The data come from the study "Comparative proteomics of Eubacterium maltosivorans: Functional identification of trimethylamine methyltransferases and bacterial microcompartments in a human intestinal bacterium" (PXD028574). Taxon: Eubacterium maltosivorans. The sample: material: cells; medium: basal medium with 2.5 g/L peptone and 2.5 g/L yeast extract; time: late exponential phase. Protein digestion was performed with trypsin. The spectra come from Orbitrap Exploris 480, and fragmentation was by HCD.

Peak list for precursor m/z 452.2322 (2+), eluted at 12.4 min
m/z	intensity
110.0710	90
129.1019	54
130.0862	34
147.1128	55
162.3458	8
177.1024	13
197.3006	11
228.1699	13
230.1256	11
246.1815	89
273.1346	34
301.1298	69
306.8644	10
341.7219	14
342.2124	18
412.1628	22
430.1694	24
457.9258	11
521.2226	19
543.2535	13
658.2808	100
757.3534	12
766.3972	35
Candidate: HYEIDVK (confidence 0.99)
Formula: C41H62N10O13; Theoretical neutral mass: 902.4498 Da; Matched intensity: 87%; Bonds covered: 6 of 6; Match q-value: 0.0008; Measured neutral mass: 902.450 Da
Fragment matches: y(1) 147.11, y(2) 246.18, y(6) 766.40, b(2) 301.13, b(3) 430.17, b(4) 543.25, b(5) 658.28, b(6) 757.35, y(1)-H2O 129.10, y(1)-NH3 130.09, y(2)-H2O 228.17, b(3)-H2O 412.16, a(2) 273.13, int(YEID) 521.22, imm(H) 110.07